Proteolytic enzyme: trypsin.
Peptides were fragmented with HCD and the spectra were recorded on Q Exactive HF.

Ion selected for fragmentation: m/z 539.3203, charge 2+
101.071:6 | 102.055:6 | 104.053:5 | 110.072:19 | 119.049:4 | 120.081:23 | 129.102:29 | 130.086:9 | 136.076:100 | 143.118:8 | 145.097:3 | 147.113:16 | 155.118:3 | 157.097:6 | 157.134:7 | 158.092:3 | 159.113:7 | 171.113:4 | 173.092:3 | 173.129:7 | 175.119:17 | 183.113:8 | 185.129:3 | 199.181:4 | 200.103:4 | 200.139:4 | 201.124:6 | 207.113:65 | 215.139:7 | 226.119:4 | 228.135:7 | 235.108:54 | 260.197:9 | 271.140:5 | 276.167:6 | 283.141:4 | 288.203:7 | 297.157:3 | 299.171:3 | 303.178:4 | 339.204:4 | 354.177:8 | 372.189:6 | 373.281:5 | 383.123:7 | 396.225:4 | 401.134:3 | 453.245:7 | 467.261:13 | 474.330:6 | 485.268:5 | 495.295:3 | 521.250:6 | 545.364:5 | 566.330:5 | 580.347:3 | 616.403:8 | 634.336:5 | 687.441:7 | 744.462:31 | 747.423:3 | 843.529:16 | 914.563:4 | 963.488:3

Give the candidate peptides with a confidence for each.
1) YAVGAAATILK [0.99]

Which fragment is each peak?
y1+	147.11
y2+	260.20
y3+	373.28
y4+	474.33
y5+	545.36
y6+	616.40
y7+	687.44
y8+	744.46
y9+	843.53
y10+	914.56
b2+	235.11
y1-H2O+	129.10
y1-NH3+	130.09
a2+	207.11
AV-CO internal	143.12
AT-CO internal	145.10
VG internal	157.10
AV internal	171.11
AT internal	173.09
GAA internal	200.10
TI internal	215.14
AVG internal	228.14
GAAA internal	271.14
AVGA internal	299.17
imm(Y)	136.08

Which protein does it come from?
T-complex protein 1 subunit theta (CCT8, Q7K3J0), residues 511 to 521.

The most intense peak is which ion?
The peak at m/z 136.076 belongs to imm(Y), i.e. the immonium ion of tyrosine.

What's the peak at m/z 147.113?
At m/z 147.113: y1+, corresponding to the last residue (K), charge 1+.